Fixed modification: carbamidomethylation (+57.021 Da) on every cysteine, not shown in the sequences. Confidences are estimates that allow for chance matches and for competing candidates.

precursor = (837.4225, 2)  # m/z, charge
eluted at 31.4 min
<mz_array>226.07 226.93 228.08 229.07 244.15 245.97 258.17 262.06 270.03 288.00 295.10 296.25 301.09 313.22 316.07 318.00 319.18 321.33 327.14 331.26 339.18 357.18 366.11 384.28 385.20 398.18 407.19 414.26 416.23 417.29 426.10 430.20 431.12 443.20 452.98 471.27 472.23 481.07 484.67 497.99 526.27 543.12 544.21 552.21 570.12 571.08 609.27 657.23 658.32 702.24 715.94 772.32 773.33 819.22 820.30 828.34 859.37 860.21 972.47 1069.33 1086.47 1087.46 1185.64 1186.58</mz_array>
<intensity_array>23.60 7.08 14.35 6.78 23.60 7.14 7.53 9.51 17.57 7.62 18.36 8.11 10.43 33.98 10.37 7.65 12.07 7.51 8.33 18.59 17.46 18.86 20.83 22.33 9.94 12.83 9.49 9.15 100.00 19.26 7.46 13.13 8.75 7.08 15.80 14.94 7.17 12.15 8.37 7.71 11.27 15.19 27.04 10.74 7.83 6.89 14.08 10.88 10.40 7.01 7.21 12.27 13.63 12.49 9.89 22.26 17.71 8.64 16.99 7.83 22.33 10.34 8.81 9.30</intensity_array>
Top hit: ENSASVNLSN[Deamidated]LKPGDK
Certainty: 95%
PTMs: deamidation on N10
Molecular formula: C69H116N20O28
Error: +2.2 ppm
Cleavages seen: 11 of 15
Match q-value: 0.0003
Source protein: Major biofilm matrix component (tasA, P54507)
Protein's organism: Bacillus subtilis
Precursor neutral mass: 1672.830 Da
Peak labels: 226.07 (b2-H2O), 244.15 (b2 or y2-H2O), 262.06 (y2), 301.09 (y3-H2O), 313.22 (b3-H2O), 319.18 (y3), 398.18 (y4-H2O), 416.23 (y4), 417.29 (y4 M+1), 430.20 (y8 2+), 526.27 (y5-H2O), 544.21 (y5), 570.12 (b6-H2O), 657.23 (y6), 702.24 (b7), 715.94 (y14 2+), 772.32 (y7), 828.34 (prec-H2O 2+), 859.37 (y8), 860.21 (y8 M+1), 972.47 (y9), 1086.47 (y10), 1087.46 (y10 M+1), 1185.64 (y11)

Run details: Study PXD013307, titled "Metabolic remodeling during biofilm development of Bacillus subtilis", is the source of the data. Organism: Bacillus subtilis subsp. subtilis NCIB 3610 = ATCC 6051 = DSM 10. Conditions of this sample: strain: NCIB 3610; material: pellicle biofilm cells; time: 32 h. Digestion protease: trypsin. Fragmentation method: HCD. Fragments were measured at unit resolution, so match them within 0.5 m/z.